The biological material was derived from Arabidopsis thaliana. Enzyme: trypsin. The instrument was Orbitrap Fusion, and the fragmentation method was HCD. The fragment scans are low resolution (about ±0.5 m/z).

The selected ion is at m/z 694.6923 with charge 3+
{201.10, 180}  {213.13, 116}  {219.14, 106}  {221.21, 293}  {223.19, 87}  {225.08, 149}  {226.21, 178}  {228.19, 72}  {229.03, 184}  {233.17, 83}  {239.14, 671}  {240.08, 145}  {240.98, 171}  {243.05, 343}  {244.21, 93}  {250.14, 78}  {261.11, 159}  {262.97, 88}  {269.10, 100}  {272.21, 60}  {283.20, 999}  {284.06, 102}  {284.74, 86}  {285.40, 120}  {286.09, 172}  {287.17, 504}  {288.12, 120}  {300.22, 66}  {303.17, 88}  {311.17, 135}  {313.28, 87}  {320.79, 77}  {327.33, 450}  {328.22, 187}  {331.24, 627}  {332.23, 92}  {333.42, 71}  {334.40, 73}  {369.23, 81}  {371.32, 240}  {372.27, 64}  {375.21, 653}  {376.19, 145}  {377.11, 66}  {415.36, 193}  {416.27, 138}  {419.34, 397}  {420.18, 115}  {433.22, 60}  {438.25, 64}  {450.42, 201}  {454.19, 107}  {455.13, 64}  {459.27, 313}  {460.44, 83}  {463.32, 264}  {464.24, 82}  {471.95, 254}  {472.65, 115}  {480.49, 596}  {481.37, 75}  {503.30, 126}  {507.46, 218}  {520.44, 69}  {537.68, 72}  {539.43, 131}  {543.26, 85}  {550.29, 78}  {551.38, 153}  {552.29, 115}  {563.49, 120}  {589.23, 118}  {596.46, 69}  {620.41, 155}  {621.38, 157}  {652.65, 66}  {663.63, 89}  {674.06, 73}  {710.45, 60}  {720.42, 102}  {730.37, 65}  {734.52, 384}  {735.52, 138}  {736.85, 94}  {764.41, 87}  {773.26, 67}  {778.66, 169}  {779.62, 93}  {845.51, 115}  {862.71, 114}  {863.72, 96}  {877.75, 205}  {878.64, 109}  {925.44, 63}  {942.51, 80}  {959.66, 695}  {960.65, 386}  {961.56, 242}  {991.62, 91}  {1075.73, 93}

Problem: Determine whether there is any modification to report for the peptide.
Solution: None.

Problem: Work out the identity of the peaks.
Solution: 303.17 -> y2 +QR, 450.42 -> y3 +F, 563.49 -> y4 +L, 620.41 -> y5 +G, 734.52 -> y6 +N, 862.71 -> y7 +Q, 959.66 -> y8 +P, 480.49 -> y8++, 845.51 -> y7-NH3, 735.52 -> y6 isotope, 960.65 -> y8 isotope

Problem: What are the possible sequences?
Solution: VEGLSVYFLDPQNGLFQR [0.99]